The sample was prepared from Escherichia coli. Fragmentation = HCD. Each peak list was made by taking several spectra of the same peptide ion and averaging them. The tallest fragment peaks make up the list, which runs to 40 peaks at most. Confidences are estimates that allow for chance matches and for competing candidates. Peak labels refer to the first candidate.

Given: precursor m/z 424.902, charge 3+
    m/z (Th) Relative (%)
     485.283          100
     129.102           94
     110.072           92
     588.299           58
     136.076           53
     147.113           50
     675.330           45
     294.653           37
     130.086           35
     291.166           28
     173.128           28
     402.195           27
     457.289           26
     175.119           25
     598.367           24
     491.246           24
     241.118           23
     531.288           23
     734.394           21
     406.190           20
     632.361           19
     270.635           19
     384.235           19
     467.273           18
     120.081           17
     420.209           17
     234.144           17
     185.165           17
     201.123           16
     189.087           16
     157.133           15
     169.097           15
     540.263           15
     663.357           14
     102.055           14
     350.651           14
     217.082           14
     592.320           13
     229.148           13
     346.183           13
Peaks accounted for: 102.055: immonium E, 129.102: y1-H2O, 130.086: y1-NH3, 147.113: y1, 169.097: int(PA), 173.128: int(LS-CO), 201.123: int(LS), 234.144: y2, 291.166: y3, 294.653: y6++, 384.235: b3, 402.195: y4-H2O, 420.209: y4, 457.289: a4, 467.273: b4-H2O, 485.283: b4, 491.246: y5, 588.299: y6, 598.367: b5, 675.330: y7
Shortlist:
#1 RLNTLSPAEGSK (99%)
Formula: C53H93N17O19
Theoretical neutral mass: 1271.6834 Da
Bonds covered: 9 of 11
Protein: Large ribosomal subunit protein uL15 (rplO, P02413)
Residues: 2-13
Order not fixed by the main ion series: R1-N3